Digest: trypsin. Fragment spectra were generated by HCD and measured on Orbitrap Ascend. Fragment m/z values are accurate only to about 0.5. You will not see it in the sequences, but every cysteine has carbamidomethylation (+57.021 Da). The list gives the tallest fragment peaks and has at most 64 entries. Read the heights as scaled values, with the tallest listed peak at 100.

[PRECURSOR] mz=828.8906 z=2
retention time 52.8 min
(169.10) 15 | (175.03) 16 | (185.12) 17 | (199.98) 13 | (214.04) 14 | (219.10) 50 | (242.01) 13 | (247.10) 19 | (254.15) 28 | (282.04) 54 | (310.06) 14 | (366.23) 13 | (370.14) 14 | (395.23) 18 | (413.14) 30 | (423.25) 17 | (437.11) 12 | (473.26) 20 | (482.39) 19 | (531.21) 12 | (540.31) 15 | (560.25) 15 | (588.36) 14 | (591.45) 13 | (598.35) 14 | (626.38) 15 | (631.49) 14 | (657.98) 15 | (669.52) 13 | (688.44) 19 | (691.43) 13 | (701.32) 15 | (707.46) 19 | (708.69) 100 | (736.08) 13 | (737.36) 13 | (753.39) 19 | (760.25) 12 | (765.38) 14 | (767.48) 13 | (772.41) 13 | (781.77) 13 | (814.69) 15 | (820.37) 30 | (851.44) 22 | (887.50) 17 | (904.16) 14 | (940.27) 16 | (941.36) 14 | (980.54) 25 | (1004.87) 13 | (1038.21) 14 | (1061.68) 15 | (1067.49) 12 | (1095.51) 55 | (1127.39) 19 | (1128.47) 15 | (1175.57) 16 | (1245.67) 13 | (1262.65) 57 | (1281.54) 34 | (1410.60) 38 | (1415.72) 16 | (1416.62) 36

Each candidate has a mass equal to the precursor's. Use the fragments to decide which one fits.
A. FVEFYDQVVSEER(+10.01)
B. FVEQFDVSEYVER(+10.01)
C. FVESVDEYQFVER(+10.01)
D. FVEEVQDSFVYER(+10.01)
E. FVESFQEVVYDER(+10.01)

Candidate C, FVESVDEYQFVER(+10.01). Count the b and y ions that match: 5 for A, 5 for B, 10 for C, 4 for D and 6 for E.

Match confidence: confident, 99%
Assigned peaks: [(185.12, "y1"), (413.14, "y3"), (560.25, "y4"), (688.44, "y5"), (851.44, "y6"), (980.54, "y7"), (1095.51, "y8"), (1281.54, "y10"), (1410.60, "y11"), (247.10, "b2"), (395.23, "y3-H2O"), (219.10, "a2")]